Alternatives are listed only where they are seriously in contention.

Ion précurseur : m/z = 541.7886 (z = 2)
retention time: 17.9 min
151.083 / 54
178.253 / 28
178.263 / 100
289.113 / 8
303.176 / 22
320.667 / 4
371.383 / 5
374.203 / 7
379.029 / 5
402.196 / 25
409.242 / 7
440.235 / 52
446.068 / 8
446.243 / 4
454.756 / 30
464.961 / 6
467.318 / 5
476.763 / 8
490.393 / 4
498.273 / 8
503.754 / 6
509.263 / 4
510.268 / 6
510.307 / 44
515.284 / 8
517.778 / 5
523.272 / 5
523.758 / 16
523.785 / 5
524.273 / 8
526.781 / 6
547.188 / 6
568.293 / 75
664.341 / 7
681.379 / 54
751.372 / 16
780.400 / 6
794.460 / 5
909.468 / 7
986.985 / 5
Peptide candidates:
1. SSNLIQHQR, probability 0.75
2. SSNLLQHQR, probability 0.25
Peak identities (top candidate): 303.176 -> y(2); 440.235 -> y(3); 568.293 -> y(4); 681.379 -> y(5); 794.460 -> y(6); 454.756 -> y(7)++; 498.273 -> y(8)++; 289.113 -> b(3); 402.196 -> b(4); 515.284 -> b(5); 780.400 -> b(7); 446.243 -> y(7)-NH3++; 374.203 -> a(4)

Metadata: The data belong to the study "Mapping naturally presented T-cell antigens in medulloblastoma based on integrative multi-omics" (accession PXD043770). The sample derives from Homo sapiens. Experimental condition: material: brain tumor tissue; clinical group: medulloblastoma; extract: HLA class I immunoprecipitation (W6/32). The spectra come from peptides that were not subjected to protease digestion. Recorded with CID fragmentation (instrument: Orbitrap Fusion Lumos).